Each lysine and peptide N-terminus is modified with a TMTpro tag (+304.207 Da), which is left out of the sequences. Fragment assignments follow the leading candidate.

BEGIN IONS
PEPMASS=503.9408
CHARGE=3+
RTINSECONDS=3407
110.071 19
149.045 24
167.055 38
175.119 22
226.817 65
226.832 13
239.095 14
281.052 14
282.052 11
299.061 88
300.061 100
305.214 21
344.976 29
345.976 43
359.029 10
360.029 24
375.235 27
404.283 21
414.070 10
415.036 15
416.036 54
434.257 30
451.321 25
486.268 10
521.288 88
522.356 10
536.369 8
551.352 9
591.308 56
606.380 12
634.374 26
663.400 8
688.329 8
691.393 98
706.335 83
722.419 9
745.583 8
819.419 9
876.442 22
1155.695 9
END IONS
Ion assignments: 175.119 is y1 +R, 375.235 is y3 +SI, 591.308 is y5 +SE, 706.335 is y6 +D, 819.419 is y7 +L, 876.442 is y8 +G, 434.257 is b1 +E, 521.288 is b2 +S, 634.374 is b3 +L, 691.393 is b4 +G, 486.268 is y4-H2O, 688.329 is y6-H2O, 606.380 is a3, 663.400 is a4, 305.214 is cleaved tag
Matches:
- ESLGLDSESIR, high, 99%
Theoretical neutral mass: 1508.8007 Da
Precursor mass error: -0.1 ppm
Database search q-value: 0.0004
Observed mass: 1508.801 Da
Order not fixed by the main ion series: S7-E8, S9-I10

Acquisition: Proteins were cut into peptides with trypsin. Instrument for these spectra: Orbitrap Fusion Lumos.